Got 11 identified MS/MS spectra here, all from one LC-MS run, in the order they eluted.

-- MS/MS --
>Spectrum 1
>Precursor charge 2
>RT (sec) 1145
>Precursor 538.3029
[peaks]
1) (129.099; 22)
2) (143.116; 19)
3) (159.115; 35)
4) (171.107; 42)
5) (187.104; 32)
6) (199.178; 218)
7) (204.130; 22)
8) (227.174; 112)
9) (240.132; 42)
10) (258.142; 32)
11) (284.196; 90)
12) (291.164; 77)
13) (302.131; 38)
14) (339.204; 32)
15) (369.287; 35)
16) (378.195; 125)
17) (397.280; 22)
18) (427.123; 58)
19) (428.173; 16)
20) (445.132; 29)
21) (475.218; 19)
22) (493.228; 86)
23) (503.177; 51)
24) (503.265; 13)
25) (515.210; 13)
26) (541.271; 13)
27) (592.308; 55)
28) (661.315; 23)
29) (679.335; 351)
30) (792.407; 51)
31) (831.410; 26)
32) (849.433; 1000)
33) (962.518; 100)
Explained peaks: {"291.16": "y3 +SGK", "378.20": "y4 +S", "493.23": "y5 +D", "679.34": "y7 +SV", "792.41": "y8 +I", "849.43": "y9 +G", "962.52": "y10 +I", "227.17": "b2 +II", "284.20": "b3 +G", "397.28": "b4 +I", "187.10": "y2-NH3", "475.22": "y5-H2O", "661.32": "y7-H2O", "831.41": "y9-H2O", "199.18": "a2", "369.29": "a4", "240.13": "internal GIS-H2O", "258.14": "internal GIS", "302.13": "internal SVD"}
Best match: IIGISVDSSGK
Reliability: 99%
Alternatives: none in contention
Precursor error: -0.8 ppm; Cleavages seen: 7 of 10

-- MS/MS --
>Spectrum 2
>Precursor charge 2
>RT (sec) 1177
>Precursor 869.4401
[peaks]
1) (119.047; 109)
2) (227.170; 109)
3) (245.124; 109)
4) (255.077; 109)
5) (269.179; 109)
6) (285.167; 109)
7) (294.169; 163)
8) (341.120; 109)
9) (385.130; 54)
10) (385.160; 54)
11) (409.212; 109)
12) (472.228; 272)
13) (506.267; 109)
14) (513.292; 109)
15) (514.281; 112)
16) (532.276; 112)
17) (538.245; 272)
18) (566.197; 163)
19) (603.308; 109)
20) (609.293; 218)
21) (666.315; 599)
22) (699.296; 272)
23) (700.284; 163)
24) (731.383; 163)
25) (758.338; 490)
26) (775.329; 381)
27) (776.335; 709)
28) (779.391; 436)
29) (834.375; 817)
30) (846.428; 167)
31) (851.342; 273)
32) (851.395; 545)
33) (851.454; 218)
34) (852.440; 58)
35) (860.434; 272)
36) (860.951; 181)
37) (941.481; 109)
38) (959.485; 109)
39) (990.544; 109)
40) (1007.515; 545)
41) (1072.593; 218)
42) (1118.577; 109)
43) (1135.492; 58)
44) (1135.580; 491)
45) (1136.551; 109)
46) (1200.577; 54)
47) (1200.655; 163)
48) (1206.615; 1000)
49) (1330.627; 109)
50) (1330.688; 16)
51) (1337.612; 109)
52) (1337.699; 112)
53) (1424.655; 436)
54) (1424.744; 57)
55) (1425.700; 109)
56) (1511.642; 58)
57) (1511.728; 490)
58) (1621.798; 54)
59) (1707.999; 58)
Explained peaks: {"409.21": "y3 +DFK", "538.25": "y4 +E", "609.29": "y5 +A", "666.32": "y6 +G", "779.39": "y7 +L", "1007.52": "y9 +DL", "1135.58": "y10 +Q", "1206.62": "y11 +A", "1424.66": "y13 +SM", "1511.73": "y14 +S", "532.28": "b5", "603.31": "b6 +A", "731.38": "b7 +Q", "959.49": "b9 +DL", "1072.59": "b10 +L", "1200.66": "b12 +GA", "514.28": "b5-H2O", "941.48": "b9-H2O", "860.43": "prec-H2O++", "860.95": "prec-NH3++"}
Best match: LLSSMAQDLLGAEDFK
Reliability: 99%
Alternatives: none in contention
Precursor error: +0.1 ppm; Cleavages seen: 10 of 15

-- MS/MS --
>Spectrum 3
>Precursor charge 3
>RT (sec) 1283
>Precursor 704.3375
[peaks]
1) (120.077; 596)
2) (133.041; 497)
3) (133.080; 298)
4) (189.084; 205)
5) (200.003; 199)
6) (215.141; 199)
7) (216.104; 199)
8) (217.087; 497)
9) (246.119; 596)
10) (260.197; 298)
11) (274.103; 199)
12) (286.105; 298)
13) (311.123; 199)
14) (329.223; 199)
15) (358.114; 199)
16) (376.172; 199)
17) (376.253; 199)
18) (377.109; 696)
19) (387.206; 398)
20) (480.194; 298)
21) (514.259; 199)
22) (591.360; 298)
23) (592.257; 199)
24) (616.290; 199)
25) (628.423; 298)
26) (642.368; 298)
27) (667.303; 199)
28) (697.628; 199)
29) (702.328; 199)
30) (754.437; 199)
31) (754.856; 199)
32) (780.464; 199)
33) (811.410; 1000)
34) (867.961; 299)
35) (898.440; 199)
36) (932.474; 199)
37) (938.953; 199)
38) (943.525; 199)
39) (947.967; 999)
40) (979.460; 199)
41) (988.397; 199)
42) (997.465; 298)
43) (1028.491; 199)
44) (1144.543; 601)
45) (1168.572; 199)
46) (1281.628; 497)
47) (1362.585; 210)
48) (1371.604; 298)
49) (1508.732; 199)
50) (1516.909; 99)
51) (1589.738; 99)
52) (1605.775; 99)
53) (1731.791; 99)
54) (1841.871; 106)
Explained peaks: {"260.20": "y2 +IK", "997.47": "y8", "1144.54": "y9 +F", "1508.73": "y12 +VQH", "754.86": "y12++", "811.41": "y13++ +L", "867.96": "y14++ +I", "947.97": "y15++ +C[Carbamidomethyl]", "377.11": "b3 +SEC[Carbamidomethyl]", "979.46": "y8-H2O", "938.95": "y15-H2O++", "189.08": "a2", "387.21": "internal C[Carbamidomethyl]IL", "480.19": "internal SMNF"}
Best match: SEC[Carbamidomethyl]ILVQHFEESMNFIK
Reliability: 90%
Alternatives: none in contention
Precursor error: +2.0 ppm; Cleavages seen: 7 of 16

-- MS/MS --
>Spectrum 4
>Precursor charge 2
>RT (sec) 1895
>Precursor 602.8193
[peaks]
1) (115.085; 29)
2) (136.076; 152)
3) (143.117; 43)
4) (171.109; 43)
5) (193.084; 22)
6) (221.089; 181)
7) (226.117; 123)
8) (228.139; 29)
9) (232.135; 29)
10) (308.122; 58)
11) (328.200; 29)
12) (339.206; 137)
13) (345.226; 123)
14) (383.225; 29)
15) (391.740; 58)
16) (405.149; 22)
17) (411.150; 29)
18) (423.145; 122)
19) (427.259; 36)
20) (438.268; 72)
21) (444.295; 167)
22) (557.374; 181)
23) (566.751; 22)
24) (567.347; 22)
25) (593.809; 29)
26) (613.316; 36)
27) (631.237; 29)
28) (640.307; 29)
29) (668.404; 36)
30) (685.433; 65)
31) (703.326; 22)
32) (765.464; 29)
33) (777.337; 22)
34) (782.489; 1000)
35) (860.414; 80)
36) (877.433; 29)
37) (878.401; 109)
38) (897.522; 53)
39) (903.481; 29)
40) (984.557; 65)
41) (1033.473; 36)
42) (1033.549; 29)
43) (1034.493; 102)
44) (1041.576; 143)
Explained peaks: {"345.23": "y3 +LGR", "444.30": "y4 +V", "557.37": "y5 +L", "685.43": "y6 +Q", "782.49": "y7 +P", "391.74": "y7++", "897.52": "y8 +D", "984.56": "y9 +S", "1041.58": "y10 +G", "221.09": "b2 +YG", "308.12": "b3 +S", "423.15": "b4 +D", "860.41": "b8", "328.20": "y3-NH3", "427.26": "y4-NH3", "668.40": "y6-NH3", "765.46": "y7-NH3", "631.24": "b6-NH3", "593.81": "prec-H2O++", "226.12": "internal PQ", "438.27": "internal PQLV", "136.08": "Imm-Y"}
Best match: YGSDPQLVLGR
Reliability: 99%
Alternatives: none in contention
Precursor error: -0.6 ppm; Cleavages seen: 8 of 10

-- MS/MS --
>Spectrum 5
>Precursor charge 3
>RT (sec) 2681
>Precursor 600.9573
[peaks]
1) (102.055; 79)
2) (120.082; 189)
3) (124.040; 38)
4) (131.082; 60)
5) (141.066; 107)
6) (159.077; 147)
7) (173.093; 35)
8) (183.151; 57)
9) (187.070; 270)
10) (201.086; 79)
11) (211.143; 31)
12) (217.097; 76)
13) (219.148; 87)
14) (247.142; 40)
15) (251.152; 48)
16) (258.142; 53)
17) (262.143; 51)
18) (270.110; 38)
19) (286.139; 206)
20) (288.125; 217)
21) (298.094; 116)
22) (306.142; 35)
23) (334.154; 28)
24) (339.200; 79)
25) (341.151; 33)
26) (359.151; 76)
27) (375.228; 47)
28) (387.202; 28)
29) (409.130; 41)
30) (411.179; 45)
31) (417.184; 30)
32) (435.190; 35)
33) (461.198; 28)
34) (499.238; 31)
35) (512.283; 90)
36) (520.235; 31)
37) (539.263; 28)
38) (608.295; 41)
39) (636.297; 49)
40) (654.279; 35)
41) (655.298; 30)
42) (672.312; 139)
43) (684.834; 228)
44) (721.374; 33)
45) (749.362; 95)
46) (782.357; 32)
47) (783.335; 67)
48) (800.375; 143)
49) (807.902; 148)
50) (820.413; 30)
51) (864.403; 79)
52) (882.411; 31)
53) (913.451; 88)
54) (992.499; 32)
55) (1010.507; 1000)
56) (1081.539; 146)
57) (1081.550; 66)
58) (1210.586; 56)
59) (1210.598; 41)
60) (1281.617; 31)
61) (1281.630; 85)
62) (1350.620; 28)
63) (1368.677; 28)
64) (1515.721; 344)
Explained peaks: {"262.14": "y2 +DK", "375.23": "y3 +L", "512.28": "y4 +H", "672.31": "y5 +C[Carbamidomethyl]", "800.38": "y6 +Q", "913.45": "y7 +L", "1010.51": "y8 +P", "1081.55": "y9 +A", "1210.59": "y10 +E", "1281.63": "y11 +A", "1368.68": "y12 +S", "684.83": "y12++", "1515.72": "y13 +F", "807.90": "y14++ +V", "187.07": "b2 +GE", "286.14": "b3 +V", "520.24": "b5 +FS", "655.30": "y5-NH3", "782.36": "y6-H2O", "783.34": "y6-NH3", "992.50": "y8-H2O", "749.36": "y13-H2O++", "159.08": "a2", "258.14": "a3", "173.09": "internal AE-CO", "183.15": "internal PL-CO", "201.09": "internal AE", "211.14": "internal PL", "251.15": "internal HL", "411.18": "internal C[Carbamidomethyl]HL", "435.19": "internal FSAE", "499.24": "internal PLQC[Carbamidomethyl]", "636.30": "internal PLQC[Carbamidomethyl]H", "102.06": "Imm-E", "120.08": "Imm-F"}
Best match: GEVFSAEAPLQC[Carbamidomethyl]HLDK
Reliability: 99%
Alternatives: none in contention
Precursor error: -0.6 ppm; Cleavages seen: 13 of 15

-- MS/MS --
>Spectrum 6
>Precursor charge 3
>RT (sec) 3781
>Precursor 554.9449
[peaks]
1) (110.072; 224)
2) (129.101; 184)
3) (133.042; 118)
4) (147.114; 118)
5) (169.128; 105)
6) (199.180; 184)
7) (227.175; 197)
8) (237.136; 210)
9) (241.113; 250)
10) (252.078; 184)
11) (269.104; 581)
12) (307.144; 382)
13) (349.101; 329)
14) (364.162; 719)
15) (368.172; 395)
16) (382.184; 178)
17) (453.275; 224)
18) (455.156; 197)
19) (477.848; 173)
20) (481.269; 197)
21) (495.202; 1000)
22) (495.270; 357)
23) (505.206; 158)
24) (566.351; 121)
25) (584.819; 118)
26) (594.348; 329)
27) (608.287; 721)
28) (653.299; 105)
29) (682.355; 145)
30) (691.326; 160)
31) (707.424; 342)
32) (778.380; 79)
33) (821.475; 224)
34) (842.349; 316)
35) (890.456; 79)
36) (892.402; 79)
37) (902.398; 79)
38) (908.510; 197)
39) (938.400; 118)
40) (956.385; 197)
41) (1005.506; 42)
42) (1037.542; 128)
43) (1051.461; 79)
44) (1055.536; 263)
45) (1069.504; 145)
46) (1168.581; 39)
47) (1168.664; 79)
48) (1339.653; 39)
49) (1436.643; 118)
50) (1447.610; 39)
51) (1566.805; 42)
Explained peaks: {"147.11": "y1 +K", "307.14": "y2 +C[Carbamidomethyl]", "364.16": "y3 +G", "495.20": "y4 +M", "608.29": "y5 +L", "842.35": "y7 +SM[Oxidation]", "956.39": "y8 +N", "1069.50": "y9 +I", "653.30": "y11++ +HV", "1436.64": "y12 +M", "227.18": "b2 +LI", "495.27": "b4 +MH", "594.35": "b5 +V", "707.42": "b6 +I", "821.48": "b7 +N", "908.51": "b8 +S", "1055.54": "b9 +M[Oxidation]", "584.82": "b10++ +L", "129.10": "y1-H2O", "691.33": "y6-CH4SO", "892.40": "y8-CH4SO", "938.40": "y8-H2O", "1051.46": "y9-H2O", "1037.54": "b9-H2O", "1339.65": "b12-NH3", "199.18": "a2", "269.10": "internal MH", "349.10": "internal MGC[Carbamidomethyl]", "368.17": "internal MHV", "110.07": "Imm-H", "133.04": "Imm-C(cam)"}
Best match: LIMHVINSM[Oxidation]LMGC[Carbamidomethyl]K
Reliability: 99%
Alternatives: none in contention
Precursor error: +0.2 ppm; Cleavages seen: 12 of 13

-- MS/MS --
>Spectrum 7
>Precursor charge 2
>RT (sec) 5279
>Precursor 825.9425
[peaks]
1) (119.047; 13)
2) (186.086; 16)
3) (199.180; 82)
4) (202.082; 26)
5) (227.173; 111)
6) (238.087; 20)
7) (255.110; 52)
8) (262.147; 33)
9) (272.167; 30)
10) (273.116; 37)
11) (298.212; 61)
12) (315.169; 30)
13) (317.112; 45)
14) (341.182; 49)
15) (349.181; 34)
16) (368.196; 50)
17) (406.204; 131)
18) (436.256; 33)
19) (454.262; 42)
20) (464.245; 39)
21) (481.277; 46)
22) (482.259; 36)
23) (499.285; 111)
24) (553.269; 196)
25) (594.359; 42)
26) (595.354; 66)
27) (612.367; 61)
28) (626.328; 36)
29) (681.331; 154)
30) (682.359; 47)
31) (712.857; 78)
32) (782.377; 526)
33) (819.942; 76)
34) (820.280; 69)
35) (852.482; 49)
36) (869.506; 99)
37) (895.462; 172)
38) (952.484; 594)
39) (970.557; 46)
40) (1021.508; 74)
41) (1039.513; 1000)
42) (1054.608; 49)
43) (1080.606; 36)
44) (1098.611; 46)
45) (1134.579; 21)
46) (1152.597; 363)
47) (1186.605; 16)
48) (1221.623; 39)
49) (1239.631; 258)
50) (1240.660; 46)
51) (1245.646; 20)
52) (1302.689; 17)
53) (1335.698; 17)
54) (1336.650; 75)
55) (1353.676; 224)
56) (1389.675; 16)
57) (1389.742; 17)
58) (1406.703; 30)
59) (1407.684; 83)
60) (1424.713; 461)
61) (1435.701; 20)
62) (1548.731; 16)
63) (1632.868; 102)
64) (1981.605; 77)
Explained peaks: {"262.15": "y2 +SR", "349.18": "y3 +S", "406.20": "y4 +G", "553.27": "y5 +F", "681.33": "y6 +Q", "782.38": "y7 +T", "895.46": "y8 +I", "952.48": "y9 +G", "1039.51": "y10 +S", "1152.60": "y11 +L", "1239.63": "y12 +S", "1353.68": "y13 +N", "1424.71": "y14 +A", "712.86": "y14++", "227.17": "b2 +LI", "298.21": "b3 +A", "499.29": "b5 +NS", "612.37": "b6 +L", "869.51": "b9 +SGI", "970.56": "b10 +T", "1098.61": "b11 +Q", "1302.69": "b13 +FG", "1389.74": "b14 +S", "1021.51": "y10-H2O", "1134.58": "y11-H2O", "1221.62": "y12-H2O", "1336.65": "y13-NH3", "1406.70": "y14-H2O", "1407.68": "y14-NH3", "481.28": "b5-H2O", "482.26": "b5-NH3", "594.36": "b6-H2O", "852.48": "b9-NH3", "1080.61": "b11-H2O", "199.18": "a2", "186.09": "internal AN", "202.08": "internal NS"}
Best match: LIANSLSGITQFGSSR
Reliability: 99%
Alternatives: none in contention
Precursor error: -2.0 ppm; Cleavages seen: 13 of 15

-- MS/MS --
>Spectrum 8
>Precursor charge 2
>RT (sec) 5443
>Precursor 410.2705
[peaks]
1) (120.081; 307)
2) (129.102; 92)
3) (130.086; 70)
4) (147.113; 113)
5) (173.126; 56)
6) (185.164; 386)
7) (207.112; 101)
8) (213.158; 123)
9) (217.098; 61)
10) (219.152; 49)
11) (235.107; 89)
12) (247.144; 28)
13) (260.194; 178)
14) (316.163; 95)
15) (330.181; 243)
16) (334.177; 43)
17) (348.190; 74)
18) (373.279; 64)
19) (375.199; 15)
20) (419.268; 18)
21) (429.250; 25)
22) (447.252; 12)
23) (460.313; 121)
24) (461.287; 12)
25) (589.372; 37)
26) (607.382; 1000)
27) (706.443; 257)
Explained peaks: {"147.11": "y1 +K", "260.19": "y2 +L", "373.28": "y3 +I", "460.31": "y4 +S", "607.38": "y5 +F", "706.44": "y6 +V", "213.16": "b2 +LV", "447.25": "b4 +FS", "129.10": "y1-H2O", "130.09": "y1-NH3", "589.37": "y5-H2O", "429.25": "b4-H2O", "185.16": "a2", "207.11": "internal FS-CO", "217.10": "internal FS-H2O", "235.11": "internal FS", "247.14": "internal VF", "330.18": "internal FSI-H2O", "348.19": "internal FSI", "120.08": "Imm-F"}
Best match: LVFSILK
Reliability: 99%
Alternatives: none in contention
Precursor error: -0.2 ppm; Cleavages seen: 6 of 6

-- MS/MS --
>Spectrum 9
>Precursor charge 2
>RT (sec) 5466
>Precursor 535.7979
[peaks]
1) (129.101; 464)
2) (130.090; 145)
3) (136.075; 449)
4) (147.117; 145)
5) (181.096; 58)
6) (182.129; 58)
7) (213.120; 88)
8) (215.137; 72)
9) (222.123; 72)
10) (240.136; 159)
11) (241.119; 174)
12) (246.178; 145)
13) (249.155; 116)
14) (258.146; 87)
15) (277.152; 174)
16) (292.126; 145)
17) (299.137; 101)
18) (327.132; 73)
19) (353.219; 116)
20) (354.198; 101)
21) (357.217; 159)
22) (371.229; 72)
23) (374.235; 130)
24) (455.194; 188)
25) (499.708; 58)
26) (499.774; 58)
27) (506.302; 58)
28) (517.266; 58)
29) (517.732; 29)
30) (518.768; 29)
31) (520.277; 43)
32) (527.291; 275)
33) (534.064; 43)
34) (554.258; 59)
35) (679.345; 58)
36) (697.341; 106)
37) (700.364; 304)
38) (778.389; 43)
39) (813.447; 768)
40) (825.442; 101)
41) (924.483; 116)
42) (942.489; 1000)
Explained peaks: {"246.18": "y2 +VK", "374.24": "y3 +Q", "700.36": "y5 +YY", "813.45": "y6 +I", "942.49": "y7 +E", "258.15": "b2 +KE", "371.23": "b3 +I", "924.48": "b7", "129.10": "y1-H2O", "357.22": "y3-NH3", "520.28": "y4-NH3", "240.14": "b2-H2O", "241.12": "b2-NH3", "353.22": "b3-H2O", "354.20": "b3-NH3", "517.27": "b4-NH3", "679.35": "b5-H2O", "527.29": "prec-NH3++", "277.15": "internal IY", "292.13": "internal YQ", "299.14": "internal YY-CO", "327.13": "internal YY", "455.19": "internal YYQ", "554.26": "internal YYQV", "136.08": "Imm-Y"}
Best match: KEIYYQVK
Reliability: 99%
Alternatives: none in contention
Precursor error: +0.4 ppm; Cleavages seen: 6 of 7

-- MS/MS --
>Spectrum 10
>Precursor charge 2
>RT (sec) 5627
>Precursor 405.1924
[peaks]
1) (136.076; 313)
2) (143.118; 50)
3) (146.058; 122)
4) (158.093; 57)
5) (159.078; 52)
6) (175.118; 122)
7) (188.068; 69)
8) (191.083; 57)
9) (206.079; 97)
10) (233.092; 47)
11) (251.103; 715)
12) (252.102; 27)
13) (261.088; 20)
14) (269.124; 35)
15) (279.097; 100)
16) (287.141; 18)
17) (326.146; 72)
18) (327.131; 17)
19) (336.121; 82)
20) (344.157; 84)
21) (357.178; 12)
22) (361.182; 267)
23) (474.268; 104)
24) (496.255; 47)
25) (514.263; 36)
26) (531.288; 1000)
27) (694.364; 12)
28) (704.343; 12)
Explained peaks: {"175.12": "y1 +R", "361.18": "y3 +GE", "474.27": "y4 +I", "531.29": "y5 +G", "694.36": "y6 +Y", "279.10": "b2 +DY", "336.12": "b3 +G", "158.09": "y1-NH3", "344.16": "y3-NH3", "514.26": "y5-NH3", "261.09": "b2-H2O", "251.10": "a2", "357.18": "internal GIGE", "136.08": "Imm-Y"}
Best match: DYGIGER
Reliability: 99%
Alternatives: none in contention
Precursor error: -1.6 ppm; Cleavages seen: 5 of 6

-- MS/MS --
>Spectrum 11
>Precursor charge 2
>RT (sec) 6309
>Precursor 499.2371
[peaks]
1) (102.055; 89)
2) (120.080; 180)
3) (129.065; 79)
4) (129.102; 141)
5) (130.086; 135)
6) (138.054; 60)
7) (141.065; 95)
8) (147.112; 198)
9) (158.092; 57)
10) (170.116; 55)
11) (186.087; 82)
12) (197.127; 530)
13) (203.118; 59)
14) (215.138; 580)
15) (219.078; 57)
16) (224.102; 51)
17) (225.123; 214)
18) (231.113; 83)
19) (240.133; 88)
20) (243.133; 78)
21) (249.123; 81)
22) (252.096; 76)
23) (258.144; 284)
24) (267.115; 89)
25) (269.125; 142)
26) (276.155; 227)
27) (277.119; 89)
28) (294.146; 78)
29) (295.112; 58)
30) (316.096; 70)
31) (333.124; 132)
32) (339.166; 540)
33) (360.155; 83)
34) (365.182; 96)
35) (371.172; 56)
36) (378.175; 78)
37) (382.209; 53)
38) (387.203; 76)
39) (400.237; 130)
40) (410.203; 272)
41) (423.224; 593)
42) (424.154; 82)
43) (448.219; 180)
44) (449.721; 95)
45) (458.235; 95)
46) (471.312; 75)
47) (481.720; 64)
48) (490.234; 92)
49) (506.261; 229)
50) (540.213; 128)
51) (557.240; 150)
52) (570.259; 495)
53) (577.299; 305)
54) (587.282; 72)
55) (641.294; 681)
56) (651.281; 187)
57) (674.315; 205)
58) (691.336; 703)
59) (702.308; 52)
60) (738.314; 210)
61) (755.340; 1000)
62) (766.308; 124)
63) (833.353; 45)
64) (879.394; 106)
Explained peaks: {"147.11": "y1 +K", "276.16": "y2 +E", "423.22": "y3 +F", "570.26": "y4 +M[Oxidation]", "641.29": "y5 +A", "755.34": "y6 +N", "378.18": "y6++", "243.13": "b2 +EL", "129.10": "y1-H2O", "130.09": "y1-NH3", "258.14": "y2-H2O", "506.26": "y4-CH4SO", "277.12": "y4-NH3++", "577.30": "y5-CH4SO", "691.34": "y6-CH4SO", "738.31": "y6-NH3", "225.12": "b2-H2O", "339.17": "b3-H2O", "410.20": "b4-H2O", "557.24": "b5-H2O", "833.35": "b7-H2O", "102.06": "a1", "215.14": "a2", "490.23": "prec-H2O++", "158.09": "internal NA-CO", "186.09": "internal NA", "219.08": "internal AM[Oxidation]", "267.12": "internal M[Oxidation]F-CO", "295.11": "internal M[Oxidation]F", "333.12": "internal NAM[Oxidation]", "424.15": "internal M[Oxidation]FE", "120.08": "Imm-F"}
Best match: ELNAM[Oxidation]FEK
Reliability: 99%
Alternatives: none in contention
Precursor error: +1.0 ppm; Cleavages seen: 6 of 7

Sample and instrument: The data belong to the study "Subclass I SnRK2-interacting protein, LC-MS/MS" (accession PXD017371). Source organism: Arabidopsis thaliana. Subclass I SnRK2-GFP or GFP-only expressing Arabidopsis seedlings were treated with mannitol and immunoprecipitated with anti-GFP beads to find interacting proteins. Identified by LC-MS/MS, with GFP-only plants as the control for nonspecific binders. Experimental condition: material: seedlings, GFP immunoprecipitate; extract: anti-GFP co-immunoprecipitation. enzyme=trypsin. The measurements were made on TripleTOF 5600.